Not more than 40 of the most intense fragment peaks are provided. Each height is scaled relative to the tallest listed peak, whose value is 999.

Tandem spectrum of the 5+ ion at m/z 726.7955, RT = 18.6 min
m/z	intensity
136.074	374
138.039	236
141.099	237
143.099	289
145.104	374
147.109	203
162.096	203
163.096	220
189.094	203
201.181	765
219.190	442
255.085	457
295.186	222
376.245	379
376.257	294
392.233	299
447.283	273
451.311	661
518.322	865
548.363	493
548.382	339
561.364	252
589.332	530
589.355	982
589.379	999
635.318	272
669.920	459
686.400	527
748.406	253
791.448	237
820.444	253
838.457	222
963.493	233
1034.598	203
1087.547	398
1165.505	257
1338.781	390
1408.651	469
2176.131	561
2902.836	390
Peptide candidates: {"(itraq8)-AAAAPPPPPPPASLFSSESSQPSSSK(itraq8)PK(itraq8)": "fairly confident"}
Formula: C142[13C]21H261N40[15N]3O49
Precursor error: -12.6 ppm
Explained intensity: 37%
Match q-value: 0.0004
Ion assignments: y1 = 451.311, y2 = 548.363, y7 = 1338.781, y7(2+) = 669.920, y18(3+) = 820.444, b1 = 376.245, b2 = 447.283, b3 = 518.322, b4 = 589.355, b5 = 686.400, a4 = 561.364, int. PSSSK(itraq8) = 791.448

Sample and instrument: Material from Arachis hypogaea was analysed. The sample: run type: fraction series; material: shell; extract: high-pH reversed-phase peptide fraction; itraq channels: mixed treatment conditions. Cleaved with trypsin. Note that the instrument was TripleTOF 5600.